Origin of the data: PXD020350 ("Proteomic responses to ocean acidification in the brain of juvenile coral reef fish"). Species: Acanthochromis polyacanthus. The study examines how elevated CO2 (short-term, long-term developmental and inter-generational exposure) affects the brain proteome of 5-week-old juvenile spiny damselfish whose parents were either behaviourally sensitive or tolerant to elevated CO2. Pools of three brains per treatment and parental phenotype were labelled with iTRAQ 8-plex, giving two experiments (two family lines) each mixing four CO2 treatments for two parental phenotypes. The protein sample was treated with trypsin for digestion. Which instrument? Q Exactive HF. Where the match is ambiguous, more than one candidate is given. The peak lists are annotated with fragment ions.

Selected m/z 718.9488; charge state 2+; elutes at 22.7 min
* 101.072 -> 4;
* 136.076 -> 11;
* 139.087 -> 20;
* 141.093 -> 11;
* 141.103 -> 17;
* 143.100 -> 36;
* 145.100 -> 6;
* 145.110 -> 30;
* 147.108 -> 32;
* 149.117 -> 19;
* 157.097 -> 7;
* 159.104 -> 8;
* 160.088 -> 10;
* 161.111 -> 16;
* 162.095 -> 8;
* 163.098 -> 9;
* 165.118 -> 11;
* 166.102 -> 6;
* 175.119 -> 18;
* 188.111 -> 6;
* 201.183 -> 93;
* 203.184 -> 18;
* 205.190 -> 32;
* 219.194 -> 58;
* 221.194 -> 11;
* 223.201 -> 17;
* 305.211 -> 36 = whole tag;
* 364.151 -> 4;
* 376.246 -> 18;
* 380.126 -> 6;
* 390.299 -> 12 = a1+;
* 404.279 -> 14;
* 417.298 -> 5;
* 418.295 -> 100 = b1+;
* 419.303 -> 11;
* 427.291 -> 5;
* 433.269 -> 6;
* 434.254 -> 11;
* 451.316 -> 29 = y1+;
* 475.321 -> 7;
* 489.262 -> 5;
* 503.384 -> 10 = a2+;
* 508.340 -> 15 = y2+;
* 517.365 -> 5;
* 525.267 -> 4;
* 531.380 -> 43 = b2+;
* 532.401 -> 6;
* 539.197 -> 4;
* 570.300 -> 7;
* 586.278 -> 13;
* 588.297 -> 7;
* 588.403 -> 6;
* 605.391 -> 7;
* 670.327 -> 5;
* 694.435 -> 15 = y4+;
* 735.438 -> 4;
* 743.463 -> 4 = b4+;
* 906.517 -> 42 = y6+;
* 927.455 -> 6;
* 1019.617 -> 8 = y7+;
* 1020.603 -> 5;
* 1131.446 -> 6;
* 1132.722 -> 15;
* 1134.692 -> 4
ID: [+304.2054]-LIPDSVGK[+304.2054] (confidence 98%)
Mods: an iTRAQ 8-plex tag on the N-terminus and an iTRAQ 8-plex tag on K8; Monoisotopic mass: 1435.8860 Da; Mass error: -2.0 ppm; Share of listed intensity explained: 31%; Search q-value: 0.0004; Species: Acanthochromis polyacanthus; Precursor neutral mass: 1435.883 Da; Order not fixed by the main ion series: P3-D4, S5-V6